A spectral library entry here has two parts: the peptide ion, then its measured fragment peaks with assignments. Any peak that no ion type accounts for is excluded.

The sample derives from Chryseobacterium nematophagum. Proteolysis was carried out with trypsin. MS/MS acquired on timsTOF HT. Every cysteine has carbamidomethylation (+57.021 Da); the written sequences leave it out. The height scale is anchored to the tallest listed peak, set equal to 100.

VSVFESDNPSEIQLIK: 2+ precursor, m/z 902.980
260.198 3 y2
268.166 8 b3-H2O
277.119 5 internal FE
286.176 7 b3
334.177 3 internal SVF
373.281 9 y3
376.187 4 internal VFE
405.251 10 a4
433.247 9 b4
463.221 11 internal SVFE
479.179 6 internal FESD
484.316 2 y4-NH3
501.341 25 y4
534.294 6 a5
544.278 10 b5-H2O
555.277 3 internal PSEIQ
562.288 18 b5
614.425 18 y5
621.329 2 a6
631.312 5 b6-H2O
649.323 4 b6
668.367 2 internal PSEIQL
743.470 6 y6
746.340 5 b7-H2O
764.349 14 b7
830.499 10 y7
850.397 6 a8
860.372 12 b8-H2O
878.391 22 b8
927.553 100 y8
1041.596 32 y9
1156.626 24 y10
1173.502 4 b11-H2O
1191.518 5 b11
1225.635 4 y11-H2O
1243.655 64 y11
1304.600 6 b12
1354.683 3 y12-H2O
1372.699 29 y12
1432.667 6 b13
1501.757 9 y13-H2O
1519.768 47 y13
1545.752 6 b14
1618.839 19 y14
1658.830 3 b15
1688.850 3 y15-NH3
1705.869 6 y15
1804.938 83 precursor
Match confidence: 99%

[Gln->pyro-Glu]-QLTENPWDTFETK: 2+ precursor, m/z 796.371
326.171 12 b3
345.141 12 internal TEN
437.203 15 b4-H2O
455.211 5 b4
551.242 8 b5-H2O
560.254 6 y9-H2O++
569.260 15 b5
625.322 18 y5
740.348 27 y6
926.428 15 y7
1005.463 9 y8-H2O
1006.470 10 y8-H2O iso1
1023.480 100 y8
1137.522 18 y9
Match confidence: 99%